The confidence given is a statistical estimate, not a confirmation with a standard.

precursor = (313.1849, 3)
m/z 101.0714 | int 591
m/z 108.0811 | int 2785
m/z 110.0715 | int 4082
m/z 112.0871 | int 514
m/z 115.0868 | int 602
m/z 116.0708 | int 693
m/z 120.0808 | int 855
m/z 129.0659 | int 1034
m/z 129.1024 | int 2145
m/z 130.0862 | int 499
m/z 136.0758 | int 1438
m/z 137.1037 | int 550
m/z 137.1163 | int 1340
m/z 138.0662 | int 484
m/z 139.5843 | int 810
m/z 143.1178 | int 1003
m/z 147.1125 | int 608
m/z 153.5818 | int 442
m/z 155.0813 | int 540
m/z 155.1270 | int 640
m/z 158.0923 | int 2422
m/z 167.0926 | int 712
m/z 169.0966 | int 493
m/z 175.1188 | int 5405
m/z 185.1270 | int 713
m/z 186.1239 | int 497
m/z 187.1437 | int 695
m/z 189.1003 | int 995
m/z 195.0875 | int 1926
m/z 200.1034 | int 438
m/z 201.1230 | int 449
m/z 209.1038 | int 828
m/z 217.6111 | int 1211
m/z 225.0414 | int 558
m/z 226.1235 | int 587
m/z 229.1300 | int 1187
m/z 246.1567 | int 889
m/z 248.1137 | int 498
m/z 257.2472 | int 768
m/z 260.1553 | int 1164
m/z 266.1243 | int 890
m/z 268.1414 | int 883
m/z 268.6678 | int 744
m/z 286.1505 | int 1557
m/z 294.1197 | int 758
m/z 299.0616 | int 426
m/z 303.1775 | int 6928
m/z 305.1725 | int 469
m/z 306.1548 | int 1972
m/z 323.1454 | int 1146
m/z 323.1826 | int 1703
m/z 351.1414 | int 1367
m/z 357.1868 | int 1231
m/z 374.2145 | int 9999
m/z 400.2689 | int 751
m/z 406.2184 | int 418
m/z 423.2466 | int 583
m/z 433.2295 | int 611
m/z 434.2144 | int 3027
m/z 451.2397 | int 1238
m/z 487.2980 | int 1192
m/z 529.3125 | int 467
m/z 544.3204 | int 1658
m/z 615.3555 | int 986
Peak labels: 175.12: y1+ +R; 246.16: y2+ +A; 303.18: y3+ +G; 374.21: y4+ +A; 487.30: y5+ +L; 544.32: y6+ +G; 615.36: y7+ +A; 186.12: b2+ +KG; 323.18: b3+ +H; 451.24: b5+ +AG; 226.12: b5++; 158.09: y1-NH3+; 229.13: y2-NH3+; 286.15: y3-NH3+; 357.19: y4-NH3+; 169.10: b2-NH3+; 305.17: b3-H2O+; 306.15: b3-NH3+; 153.58: b3-NH3++; 189.10: b4-NH3++; 433.23: b5-H2O+; 434.21: b5-NH3+; 217.61: b5-NH3++; 423.25: a5+; 101.07: internal AG-CO; 129.07: internal AG; 167.09: internal GH-CO; 185.13: internal LA; 195.09: internal GH; 200.10: internal AGA; 209.10: internal HA; 266.12: internal GHA; 323.15: internal GHAG; 110.07: imm(H); 112.09: imm(R-NH3)
Proposed sequence: KGHAGLAGAR
ID confidence: 0.99
Mods: none; Formula: C39H68N16O11; Order taken from the database: K1-G2

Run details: Species of origin: Homo sapiens. The sample: material: breast tumour tissue (FFPE) spiked with super-SILAC mix. Precursor fragmentation: HCD.